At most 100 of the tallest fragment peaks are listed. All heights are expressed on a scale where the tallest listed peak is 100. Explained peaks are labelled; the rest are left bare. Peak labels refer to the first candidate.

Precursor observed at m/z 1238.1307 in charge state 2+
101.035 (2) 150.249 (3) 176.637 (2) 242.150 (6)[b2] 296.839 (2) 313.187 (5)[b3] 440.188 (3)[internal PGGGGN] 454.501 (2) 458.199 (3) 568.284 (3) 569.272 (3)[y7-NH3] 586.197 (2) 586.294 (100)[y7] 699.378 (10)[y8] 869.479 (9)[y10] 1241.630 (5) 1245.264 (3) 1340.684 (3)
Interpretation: IQAASEAYMGLVESGVGLIPGGGGNK [tentative, 60%] / something else [tentative, 40%]

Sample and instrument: The sample was sourced from Bacillus subtilis subsp. subtilis str. 168. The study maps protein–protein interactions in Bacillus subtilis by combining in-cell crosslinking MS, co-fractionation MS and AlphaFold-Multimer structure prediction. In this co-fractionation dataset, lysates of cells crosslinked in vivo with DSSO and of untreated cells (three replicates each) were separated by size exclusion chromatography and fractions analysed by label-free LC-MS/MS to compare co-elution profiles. Conditions of this sample: strain: 168. Enzyme used for proteolysis: trypsin. The instrument used was Q Exactive.